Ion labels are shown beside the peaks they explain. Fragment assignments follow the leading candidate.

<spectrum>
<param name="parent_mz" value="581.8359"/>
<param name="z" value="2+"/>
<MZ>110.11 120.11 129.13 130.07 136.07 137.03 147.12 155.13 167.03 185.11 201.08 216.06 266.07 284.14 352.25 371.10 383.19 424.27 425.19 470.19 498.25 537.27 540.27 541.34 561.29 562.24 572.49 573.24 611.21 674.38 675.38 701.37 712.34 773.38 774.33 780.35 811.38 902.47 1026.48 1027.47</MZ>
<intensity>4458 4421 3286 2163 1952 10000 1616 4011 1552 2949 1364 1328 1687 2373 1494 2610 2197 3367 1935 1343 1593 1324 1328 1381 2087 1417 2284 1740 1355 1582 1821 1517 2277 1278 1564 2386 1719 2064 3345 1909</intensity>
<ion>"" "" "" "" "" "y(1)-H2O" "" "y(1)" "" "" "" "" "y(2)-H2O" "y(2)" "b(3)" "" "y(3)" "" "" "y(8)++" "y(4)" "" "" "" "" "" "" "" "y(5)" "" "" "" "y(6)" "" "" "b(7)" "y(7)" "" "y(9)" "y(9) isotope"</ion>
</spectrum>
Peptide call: K(+8)SQVTLDVEK(+8) (confidence 99%)
Modified residues: a heavy SILAC label on K1 and a heavy SILAC label on K10
Intensity explained: 41%
From protein: GRIP and coiled-coil domain-containing protein 1 (GCC1, Q96CN9)
Location: 449-458

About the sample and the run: The sample was obtained from Homo sapiens. Instrument for these spectra: Orbitrap Fusion. Fragment tolerance: 0.5 m/z.